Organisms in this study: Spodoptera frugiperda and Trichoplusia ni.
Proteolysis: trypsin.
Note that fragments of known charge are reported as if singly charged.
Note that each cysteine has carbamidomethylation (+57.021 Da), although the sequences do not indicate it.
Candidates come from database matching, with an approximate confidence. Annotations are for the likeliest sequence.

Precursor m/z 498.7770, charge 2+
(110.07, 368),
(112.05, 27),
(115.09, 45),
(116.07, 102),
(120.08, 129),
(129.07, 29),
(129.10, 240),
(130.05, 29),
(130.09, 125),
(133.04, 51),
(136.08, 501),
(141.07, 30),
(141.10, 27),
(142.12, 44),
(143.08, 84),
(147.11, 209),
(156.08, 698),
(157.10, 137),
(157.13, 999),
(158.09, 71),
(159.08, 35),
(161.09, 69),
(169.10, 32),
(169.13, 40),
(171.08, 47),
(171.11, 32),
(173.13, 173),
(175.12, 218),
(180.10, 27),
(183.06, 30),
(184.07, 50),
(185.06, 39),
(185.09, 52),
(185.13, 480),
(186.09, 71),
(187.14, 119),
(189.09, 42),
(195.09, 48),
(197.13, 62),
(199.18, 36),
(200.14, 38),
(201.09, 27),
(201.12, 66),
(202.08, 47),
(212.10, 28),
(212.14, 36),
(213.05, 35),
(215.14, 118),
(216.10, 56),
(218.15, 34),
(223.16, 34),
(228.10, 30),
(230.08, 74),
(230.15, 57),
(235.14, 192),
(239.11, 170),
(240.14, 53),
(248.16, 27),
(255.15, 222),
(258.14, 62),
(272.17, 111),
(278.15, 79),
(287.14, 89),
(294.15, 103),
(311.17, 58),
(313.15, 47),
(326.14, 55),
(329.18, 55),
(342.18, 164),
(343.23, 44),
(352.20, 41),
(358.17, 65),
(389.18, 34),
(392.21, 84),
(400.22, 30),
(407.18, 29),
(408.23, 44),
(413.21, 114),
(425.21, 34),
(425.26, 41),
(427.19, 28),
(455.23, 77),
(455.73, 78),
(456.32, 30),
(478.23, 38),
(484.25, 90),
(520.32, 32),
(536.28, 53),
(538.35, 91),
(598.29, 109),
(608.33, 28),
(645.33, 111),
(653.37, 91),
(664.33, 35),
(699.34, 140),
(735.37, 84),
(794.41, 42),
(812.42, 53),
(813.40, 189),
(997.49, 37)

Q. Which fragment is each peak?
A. immonium H (110.07), y1 (156.08), a2 (157.13), b2 (185.13), int(ASV-18) (240.14), y2 (255.15), int(ASV) (258.14), int(TNA) (287.14), int(LTN-18) (311.17), int(LTN) (329.18), y3 (342.18), int(TNAA) (358.17), int(LTNA) (400.22), y4 (413.21), y5 (484.25), y6 (598.29), y7 (699.34), y8-18 (794.41), y8 (812.42)

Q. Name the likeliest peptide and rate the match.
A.
#1 AILTNAASVH (firm, 99%)

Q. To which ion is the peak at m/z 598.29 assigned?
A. The ion y6 accounts for m/z 598.29: the last 6 residues (NAASVH), charge 1+.